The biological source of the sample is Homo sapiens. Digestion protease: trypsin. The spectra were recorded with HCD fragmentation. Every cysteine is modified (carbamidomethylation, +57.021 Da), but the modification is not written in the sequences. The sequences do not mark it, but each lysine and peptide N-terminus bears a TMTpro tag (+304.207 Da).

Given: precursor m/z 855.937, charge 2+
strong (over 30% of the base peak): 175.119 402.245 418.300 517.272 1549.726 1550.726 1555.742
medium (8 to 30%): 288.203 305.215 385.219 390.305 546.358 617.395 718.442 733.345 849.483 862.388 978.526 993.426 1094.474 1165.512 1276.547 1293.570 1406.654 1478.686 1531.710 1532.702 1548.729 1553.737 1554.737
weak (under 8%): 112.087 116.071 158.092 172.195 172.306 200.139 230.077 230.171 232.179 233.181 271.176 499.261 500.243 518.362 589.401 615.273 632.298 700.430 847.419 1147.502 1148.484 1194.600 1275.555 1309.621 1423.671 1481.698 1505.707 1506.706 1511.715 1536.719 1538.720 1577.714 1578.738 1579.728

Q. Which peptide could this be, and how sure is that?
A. LQATMETDDNIR
Chance of being right: 0.99

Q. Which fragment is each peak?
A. 402.245 [y3], 517.272 [y4], 175.119 [y1], 418.300 [b1], 733.345 [y6], 1293.570 [y11], 546.358 [b2], 1165.512 [y10], 390.305 [a1], 718.442 [b4], 305.215 [intact tag], 617.395 [b3], 385.219 [y3-NH3], 1094.474 [y9], 978.526 [b6], 288.203 [y2], 1276.547 [y11-NH3], 849.483 [b5], 993.426 [y8], 1406.654 [b10-NH3], 862.388 [y7], 271.176 [y2-NH3], 158.092 [y1-NH3], 1309.621 [b9], 700.430 [b4-H2O], 1275.555 [y11-H2O], 632.298 [y5], 1194.600 [b8], 500.243 [y4-NH3], 1423.671 [b10], 518.362 [a2], 847.419 [precursor-NH3^2], 615.273 [y5-NH3], 230.077 [int(DN)], 589.401 [a3], 112.087 [immonium R-NH3], 1147.502 [y10-H2O], 1148.484 [y10-NH3], 499.261 [y4-H2O]

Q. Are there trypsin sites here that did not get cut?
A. No.

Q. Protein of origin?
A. Lipopolysaccharide-responsive and beige-like anchor protein (LRBA, P50851), residues 2772 to 2783.

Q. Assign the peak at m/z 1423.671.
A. Peak m/z 1423.671 -> b10: the first 10 residues (LQATMETDDN), charge 1+.